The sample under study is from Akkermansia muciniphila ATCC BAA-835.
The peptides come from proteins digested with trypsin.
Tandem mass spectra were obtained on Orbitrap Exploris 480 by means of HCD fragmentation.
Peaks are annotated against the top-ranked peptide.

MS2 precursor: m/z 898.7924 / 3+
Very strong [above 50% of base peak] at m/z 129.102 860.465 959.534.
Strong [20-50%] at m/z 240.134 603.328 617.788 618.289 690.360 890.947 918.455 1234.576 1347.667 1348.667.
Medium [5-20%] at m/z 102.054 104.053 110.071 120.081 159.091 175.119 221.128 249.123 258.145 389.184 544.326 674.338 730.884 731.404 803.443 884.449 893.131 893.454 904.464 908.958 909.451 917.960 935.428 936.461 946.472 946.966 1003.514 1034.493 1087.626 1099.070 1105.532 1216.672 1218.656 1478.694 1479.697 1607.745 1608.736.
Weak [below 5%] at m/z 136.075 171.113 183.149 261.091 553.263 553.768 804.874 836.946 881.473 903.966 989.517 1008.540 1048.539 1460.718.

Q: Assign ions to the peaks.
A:
  175.12 y1 +R
  603.33 y5
  690.36 y6 +S
  803.44 y7 +L
  860.47 y8 +G
  959.53 y9 +V
  1087.63 y10 +K
  544.33 y10++
  1216.67 y11 +E
  249.12 b2 +TF
  935.43 b8
  1034.49 b9 +V
  1105.53 b10 +A
  553.26 b10++
  1234.58 b11 +E
  617.79 b11++
  1347.67 b12 +L
  674.34 b12++
  1478.69 b13 +M
  1607.75 b14 +E
  917.96 b16++ +KV
  946.47 b17++ +G
  908.96 b16-H2O++
  909.45 b16-NH3++
  221.13 a2
  893.13 precursor-NH3+++
  171.11 internal-VA
  240.13 internal-EK-H2O
  258.15 internal-EK
  261.09 internal-ME
  389.18 internal-MEK
  102.05 immonium E
  104.05 immonium M
  120.08 immonium F
  553.77 b10++ isotope
  618.29 b11++ isotope
  918.46 b16++ isotope
  946.97 b17++ isotope
  1348.67 b12 isotope
  1479.70 b13 isotope
  1608.74 b14 isotope

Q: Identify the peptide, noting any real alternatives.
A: TFAQTRDDVAELMEKVGLSPSLMR
Match confidence: 0.99

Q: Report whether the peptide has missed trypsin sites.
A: The number of missed sites is 2: after R6 and K15.

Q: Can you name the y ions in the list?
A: y1, y5, y6, y7, y8, y9, y10 and y11.

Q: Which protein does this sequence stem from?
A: ABC transporter related (Amuc_0672, B2UPX4), residues 126 to 149.

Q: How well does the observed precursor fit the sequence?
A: The calculated m/z equals 898.7912; accordingly, the error equals +1.4 ppm.